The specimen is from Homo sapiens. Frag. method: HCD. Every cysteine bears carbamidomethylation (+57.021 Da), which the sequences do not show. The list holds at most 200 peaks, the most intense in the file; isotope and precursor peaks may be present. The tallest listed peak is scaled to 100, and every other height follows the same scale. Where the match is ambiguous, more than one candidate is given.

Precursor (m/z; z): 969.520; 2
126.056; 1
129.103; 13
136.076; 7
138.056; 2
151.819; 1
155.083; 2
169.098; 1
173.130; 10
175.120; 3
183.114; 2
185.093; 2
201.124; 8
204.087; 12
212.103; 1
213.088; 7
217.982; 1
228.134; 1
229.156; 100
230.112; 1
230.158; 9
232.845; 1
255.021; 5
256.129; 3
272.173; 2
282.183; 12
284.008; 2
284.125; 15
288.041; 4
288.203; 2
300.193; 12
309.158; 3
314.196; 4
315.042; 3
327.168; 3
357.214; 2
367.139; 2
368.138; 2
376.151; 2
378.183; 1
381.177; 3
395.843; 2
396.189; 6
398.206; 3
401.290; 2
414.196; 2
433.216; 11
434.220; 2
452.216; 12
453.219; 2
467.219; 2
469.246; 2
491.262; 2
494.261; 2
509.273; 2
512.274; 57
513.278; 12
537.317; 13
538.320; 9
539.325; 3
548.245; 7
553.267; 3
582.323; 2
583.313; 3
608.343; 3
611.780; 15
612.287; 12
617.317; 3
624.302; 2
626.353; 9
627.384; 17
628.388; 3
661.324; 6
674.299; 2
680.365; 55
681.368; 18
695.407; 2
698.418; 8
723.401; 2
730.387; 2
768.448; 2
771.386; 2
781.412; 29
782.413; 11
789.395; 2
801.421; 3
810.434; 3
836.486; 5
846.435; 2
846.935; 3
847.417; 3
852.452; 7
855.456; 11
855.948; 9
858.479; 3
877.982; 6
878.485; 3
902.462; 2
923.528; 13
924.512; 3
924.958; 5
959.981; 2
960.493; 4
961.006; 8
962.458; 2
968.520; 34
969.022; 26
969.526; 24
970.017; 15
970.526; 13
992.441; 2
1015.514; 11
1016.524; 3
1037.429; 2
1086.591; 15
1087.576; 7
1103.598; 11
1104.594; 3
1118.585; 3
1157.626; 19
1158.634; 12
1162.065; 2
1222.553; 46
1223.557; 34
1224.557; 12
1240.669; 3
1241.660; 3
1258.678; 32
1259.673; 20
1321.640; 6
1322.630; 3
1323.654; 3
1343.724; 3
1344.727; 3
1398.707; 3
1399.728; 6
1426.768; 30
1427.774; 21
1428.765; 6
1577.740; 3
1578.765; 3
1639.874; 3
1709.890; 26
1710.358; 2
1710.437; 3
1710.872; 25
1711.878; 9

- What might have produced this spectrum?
  DLKPENLLYATPAPDAPL, 99%

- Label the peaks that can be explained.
  229.156,y2 +PL
300.193,y3 +A
512.274,y5 +PD
680.365,y7 +PA
781.412,y8 +T
852.452,y9 +A
1015.514,y10 +Y
357.214,b3 +DLK
583.313,b5 +PE
810.434,b7 +NL
923.528,b8 +L
1086.591,b9 +Y
1157.626,b10 +A
1258.678,b11 +T
1426.768,b13 +PA
1709.890,b16 +PDA
855.456,b16 2+
282.183,y3-H2O
494.261,y5-H2O
1240.669,b11-H2O
846.435,b16-H2O 2+
846.935,b16-NH3 2+
201.124,a2
961.006,prec-NH3 2+
969.526,prec 2+
169.098,internal PA
185.093,internal PD-CO
213.088,internal PD
228.134,internal NL
284.125,internal APD
381.177,internal PAPD
452.216,internal PAPDA
469.246,internal KPEN
730.387,internal PENLLY
136.076,immonium Y
230.158,y2 M+1
453.219,internal PAPDA M+1
513.278,y5 M+1
681.368,y7 M+1
782.413,y8 M+1
1016.524,y10 M+1
1158.634,b10 M+1
1259.673,b11 M+1
1427.774,b13 M+1
1428.765,b13 M+2

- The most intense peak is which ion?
  m/z 229.156, ion y2, the last 2 residues (PL), charge 1+.

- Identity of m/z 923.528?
  The peak at m/z 923.528 is b8: the first 8 residues (DLKPENLL), charge 1+.

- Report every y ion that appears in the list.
  y2, y3, y5, y7, y8, y9 and y10.